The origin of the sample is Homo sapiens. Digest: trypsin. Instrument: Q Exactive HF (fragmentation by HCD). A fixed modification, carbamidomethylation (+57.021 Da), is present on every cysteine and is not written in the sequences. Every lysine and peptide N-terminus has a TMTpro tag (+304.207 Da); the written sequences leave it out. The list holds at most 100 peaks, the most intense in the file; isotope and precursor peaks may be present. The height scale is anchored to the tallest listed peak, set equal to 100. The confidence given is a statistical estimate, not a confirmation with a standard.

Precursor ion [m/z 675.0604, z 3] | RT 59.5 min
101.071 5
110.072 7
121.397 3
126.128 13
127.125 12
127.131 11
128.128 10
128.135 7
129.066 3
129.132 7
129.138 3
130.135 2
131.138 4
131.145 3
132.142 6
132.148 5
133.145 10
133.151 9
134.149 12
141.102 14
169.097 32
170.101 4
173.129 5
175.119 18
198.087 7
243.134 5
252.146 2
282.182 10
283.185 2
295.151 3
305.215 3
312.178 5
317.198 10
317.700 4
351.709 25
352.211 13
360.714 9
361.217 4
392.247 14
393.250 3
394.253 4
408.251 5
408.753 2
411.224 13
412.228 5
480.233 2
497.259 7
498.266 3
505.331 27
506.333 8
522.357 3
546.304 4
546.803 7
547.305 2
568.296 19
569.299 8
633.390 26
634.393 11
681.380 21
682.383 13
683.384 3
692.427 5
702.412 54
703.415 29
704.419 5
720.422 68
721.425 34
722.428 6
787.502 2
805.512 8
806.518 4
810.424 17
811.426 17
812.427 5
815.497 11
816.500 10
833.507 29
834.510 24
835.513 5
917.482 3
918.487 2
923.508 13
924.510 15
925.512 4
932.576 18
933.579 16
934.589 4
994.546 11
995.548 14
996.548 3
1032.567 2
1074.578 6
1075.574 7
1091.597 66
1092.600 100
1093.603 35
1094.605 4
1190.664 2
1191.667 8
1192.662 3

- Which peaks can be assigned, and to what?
  y1 = 175.119, y2 = 312.178, y4 = 497.259, y5 = 568.296, y6 = 681.380, y7 = 810.424, y8 = 923.508, y9 = 994.546, y10 = 1091.597, y10++ = 546.304, y11 = 1190.664, b1 = 392.247, b2 = 505.331, b3 = 633.390, b4 = 720.422, b5 = 833.507, b6 = 932.576, y2-NH3 = 295.151, y4-NH3 = 480.233, y10-NH3 = 1074.578, b4-H2O = 702.412, b5-H2O = 815.497, a4 = 692.427, a5 = 805.512, int. PA-CO = 141.102, int. PA = 169.097, int. LE = 243.134, int. PAL = 282.182, int. PALE = 411.224, Imm-Q = 101.071, Imm-H = 110.072, tag ion = 305.215, tag reporter = 126.128, tag reporter = 127.125, tag reporter = 127.131, tag reporter = 128.128, tag reporter = 128.135, tag reporter = 129.132, tag reporter = 129.138, tag reporter = 130.135, tag reporter = 131.138, tag reporter = 131.145, tag reporter = 132.142, tag reporter = 132.148, tag reporter = 133.145, tag reporter = 133.151, tag reporter = 134.149, int. PA M+1 = 170.101, int. PAL M+1 = 283.185, b1 M+1 = 393.250, int. PALE M+1 = 412.228, y4 M+1 = 498.266, b2 M+1 = 506.333, y5 M+1 = 569.299, b3 M+1 = 634.393, y6 M+1 = 682.383, y6 M+2 = 683.384, b4-H2O M+1 = 703.415, b4-H2O M+2 = 704.419, b4 M+1 = 721.425, b4 M+2 = 722.428, a5 M+1 = 806.518, y7 M+1 = 811.426, y7 M+2 = 812.427, b5-H2O M+1 = 816.500, b5 M+1 = 834.510, b5 M+2 = 835.513, y8 M+1 = 924.510, y8 M+2 = 925.512, b6 M+1 = 933.579, b6 M+2 = 934.589, y10-NH3 M+1 = 1075.574

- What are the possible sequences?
  1) SIQSIVPALEIANAHR 0.99

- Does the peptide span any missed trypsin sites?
  Count: 0.